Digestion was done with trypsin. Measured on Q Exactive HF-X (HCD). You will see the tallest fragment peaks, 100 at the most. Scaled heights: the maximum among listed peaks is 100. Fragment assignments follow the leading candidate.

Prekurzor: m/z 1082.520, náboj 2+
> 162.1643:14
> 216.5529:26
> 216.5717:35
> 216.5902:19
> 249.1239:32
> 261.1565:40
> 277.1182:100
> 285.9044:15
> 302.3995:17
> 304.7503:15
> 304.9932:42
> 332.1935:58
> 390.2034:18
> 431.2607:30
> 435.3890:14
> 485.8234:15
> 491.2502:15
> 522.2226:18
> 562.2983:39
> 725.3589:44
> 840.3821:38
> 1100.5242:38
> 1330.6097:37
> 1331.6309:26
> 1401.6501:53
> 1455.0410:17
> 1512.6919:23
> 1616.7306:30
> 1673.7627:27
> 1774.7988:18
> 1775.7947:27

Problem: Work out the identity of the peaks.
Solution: y2 +NK = 261.1565, y3 +A = 332.1935, y4 +V = 431.2607, y5 +M = 562.2983, y6 +Y = 725.3589, y7 +D = 840.3821, y9 +FL = 1100.5242, y11 +TE = 1330.6097, y12 +A = 1401.6501, y14 +SQ = 1616.7306, y15 +G = 1673.7627, y16 +T = 1774.7988, b2 +FE = 277.1182, b3 +I = 390.2034, b4 +T = 491.2502, y13-NH3 = 1512.6919, a2 = 249.1239, y16 iso1 = 1775.7947

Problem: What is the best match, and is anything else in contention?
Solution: FEITGSQATEFLDYMVANK, probability 0.99